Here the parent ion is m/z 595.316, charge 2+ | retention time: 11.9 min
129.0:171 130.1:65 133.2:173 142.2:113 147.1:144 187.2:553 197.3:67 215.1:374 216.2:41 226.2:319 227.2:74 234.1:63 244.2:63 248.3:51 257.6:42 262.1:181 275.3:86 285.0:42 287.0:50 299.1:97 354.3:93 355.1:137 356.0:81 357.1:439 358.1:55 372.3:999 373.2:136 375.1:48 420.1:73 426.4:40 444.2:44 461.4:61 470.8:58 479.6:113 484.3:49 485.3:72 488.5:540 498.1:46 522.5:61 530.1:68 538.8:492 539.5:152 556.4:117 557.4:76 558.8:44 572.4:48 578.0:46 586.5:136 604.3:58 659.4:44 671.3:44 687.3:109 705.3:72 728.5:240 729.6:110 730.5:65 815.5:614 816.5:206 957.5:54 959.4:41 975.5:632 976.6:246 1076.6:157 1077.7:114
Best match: ITC[Carbamidomethyl]SGDALPKK
Probability: 99%
PTMs: carbamidomethylation on C3
Elemental formula: C50H88N14O17S
Calculated mass: 1188.6173 Da
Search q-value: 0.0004
Source protein: Immunoglobulin lambda variable 3-10 (IGLV3-10, A0A075B6K4)
Protein positions: 39-49
Protein's organism: Homo sapiens
Residues the ladder does not order: none
Peak labels: 129.0 y1-H2O, 147.1 y1, 187.2 a2, 197.3 b2-H2O, 215.1 b2, 275.3 y2, 354.3 y3-H2O, 357.1 b3-H2O, 372.3 y3, 373.2 y3 iso1, 375.1 b3, 444.2 b4-H2O, 485.3 y4, 488.5 y9^2, 538.8 y10^2, 556.4 y5, 586.5 prec-H2O^2, 671.3 y6, 687.3 b7-H2O, 705.3 b7, 728.5 y7, 729.6 y7 iso1, 815.5 y8, 816.5 y8 iso1, 957.5 y9-H2O, 975.5 y9, 976.6 y9 iso1, 1076.6 y10, 1077.7 y10 iso1

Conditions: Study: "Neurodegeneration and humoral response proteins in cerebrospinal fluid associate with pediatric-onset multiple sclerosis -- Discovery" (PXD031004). The material is from Homo sapiens. The sample: material: cerebrospinal fluid; time: first demyelinating attack. Digestion was done with trypsin. Spectra from Orbitrap Fusion. Fragments were measured at unit resolution, so match them within 0.5 m/z.